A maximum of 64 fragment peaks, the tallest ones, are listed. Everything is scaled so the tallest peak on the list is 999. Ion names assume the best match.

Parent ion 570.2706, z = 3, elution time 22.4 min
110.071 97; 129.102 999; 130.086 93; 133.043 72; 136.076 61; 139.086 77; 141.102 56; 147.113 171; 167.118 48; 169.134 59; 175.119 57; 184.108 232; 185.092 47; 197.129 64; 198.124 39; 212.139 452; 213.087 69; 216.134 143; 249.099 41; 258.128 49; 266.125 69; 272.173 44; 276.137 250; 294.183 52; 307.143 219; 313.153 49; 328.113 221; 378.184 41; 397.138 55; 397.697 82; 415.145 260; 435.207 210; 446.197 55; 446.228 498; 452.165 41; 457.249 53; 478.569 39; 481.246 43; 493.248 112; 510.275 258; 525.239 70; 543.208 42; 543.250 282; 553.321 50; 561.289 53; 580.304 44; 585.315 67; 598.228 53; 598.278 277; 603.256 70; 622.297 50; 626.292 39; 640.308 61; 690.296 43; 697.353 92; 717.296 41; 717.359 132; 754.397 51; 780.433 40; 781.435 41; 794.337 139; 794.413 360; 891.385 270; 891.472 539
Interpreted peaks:
- y1, 147.113
- y2, 307.143
- y3, 378.184
- y4, 435.207
- y7^2, 397.697
- y8^2, 446.228
- y9^2, 510.275
- b2, 276.137
- y1-H2O, 129.102
- y1-NH3, 130.086
- b2-CH4SO, 212.139
- b2-H2O, 258.128
- internal PPV, 294.183
- internal PDD, 328.113
- internal PDDS, 415.145
- internal YGAC[Carbamidomethyl], 452.165
- internal PPVY, 457.249
- imm(C(cam)), 133.043
- imm(Y), 136.076
Peptide call: M[Oxidation]KPDDSKPPVYGAC[Carbamidomethyl]K
Assignment confidence: almost certain
PTMs: oxidation on M1 and carbamidomethylation on C14; Elemental formula: C73H117N19O24S2; Theoretical neutral mass: 1707.7960 Da; Precursor mass error: -3.5 ppm; Bonds covered: 8 of 14; Taxon: Homo sapiens; Neutral mass: 1707.790 Da

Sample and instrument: Organism(s): Homo sapiens. Conditions of this sample: clinical group: histologically normal; time: adult; material: adrenal gland; extract: SDS-PAGE gel protein fractionation; method: gel fractionation, LTQ Orbitrap Elite; fraction: 15. Method used for fragmentation: HCD.